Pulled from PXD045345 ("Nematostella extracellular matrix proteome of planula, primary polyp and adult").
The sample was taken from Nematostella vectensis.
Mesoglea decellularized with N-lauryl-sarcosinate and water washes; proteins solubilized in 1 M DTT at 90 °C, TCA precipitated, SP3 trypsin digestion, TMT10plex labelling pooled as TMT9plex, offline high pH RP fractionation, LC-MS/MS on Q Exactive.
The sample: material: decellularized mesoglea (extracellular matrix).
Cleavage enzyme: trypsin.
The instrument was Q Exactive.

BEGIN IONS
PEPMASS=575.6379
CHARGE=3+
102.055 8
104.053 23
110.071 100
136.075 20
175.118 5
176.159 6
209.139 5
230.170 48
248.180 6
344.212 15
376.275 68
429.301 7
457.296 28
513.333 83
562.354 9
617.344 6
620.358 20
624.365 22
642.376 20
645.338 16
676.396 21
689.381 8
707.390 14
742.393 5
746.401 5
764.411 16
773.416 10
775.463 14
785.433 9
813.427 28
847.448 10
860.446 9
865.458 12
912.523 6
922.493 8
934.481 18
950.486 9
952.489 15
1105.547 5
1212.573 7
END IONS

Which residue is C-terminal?
K, that is, lysine.

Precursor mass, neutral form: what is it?
Evaluating 3 × (m/z − 1.00728) gives 1723.892 Da.

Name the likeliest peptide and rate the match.
[TMT6plex]-NIYSGTSMEHK[TMT6plex]
Chance of being right: 99%
Close rivals: none close

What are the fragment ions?
H immonium 110.071, y2 513.333, y1 376.275, whole tag 230.170, b2 457.296, M immonium 104.053, y3-H2O 624.365, b3 620.358, Y immonium 136.075, y3 642.376, b7-H2O 934.481, b5 764.411, b1 344.212, b7 952.489, b4 707.390, b6 865.458, b6-H2O 847.448, y4 773.416, y5 860.446, b4-H2O 689.381, E immonium 102.055, b9 1212.573, a2 429.301, b5-H2O 746.401, y8 1105.547

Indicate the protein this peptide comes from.
Fibronectin type-III domain-containing protein (NEMVEDRAFT_v1g243939, A7SAC4), residues 224 to 234.